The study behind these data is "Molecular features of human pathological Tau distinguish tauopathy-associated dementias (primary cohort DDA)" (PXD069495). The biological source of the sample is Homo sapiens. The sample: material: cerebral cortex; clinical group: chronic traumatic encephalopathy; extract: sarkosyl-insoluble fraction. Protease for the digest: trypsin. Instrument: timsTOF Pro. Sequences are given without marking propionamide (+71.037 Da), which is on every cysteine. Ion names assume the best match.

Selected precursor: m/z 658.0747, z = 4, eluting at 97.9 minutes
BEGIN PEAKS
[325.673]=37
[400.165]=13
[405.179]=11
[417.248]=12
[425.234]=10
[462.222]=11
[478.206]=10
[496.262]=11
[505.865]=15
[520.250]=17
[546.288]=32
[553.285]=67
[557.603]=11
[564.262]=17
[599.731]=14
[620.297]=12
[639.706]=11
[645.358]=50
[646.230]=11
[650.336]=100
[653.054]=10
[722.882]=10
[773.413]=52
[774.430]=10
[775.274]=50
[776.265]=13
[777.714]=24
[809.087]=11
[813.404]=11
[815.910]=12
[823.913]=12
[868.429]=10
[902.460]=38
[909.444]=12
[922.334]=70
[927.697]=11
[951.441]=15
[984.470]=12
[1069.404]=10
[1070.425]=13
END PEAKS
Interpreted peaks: {"496.262": "y4", "553.285": "y5", "650.336": "y6", "325.673": "y6++", "813.404": "y7", "520.250": "y9++"}
Top hit: STLINSLFLTDLYSPEYPGPSHR with a sodium ion in place of a proton (+21.982 Da); the site is not settled, 40%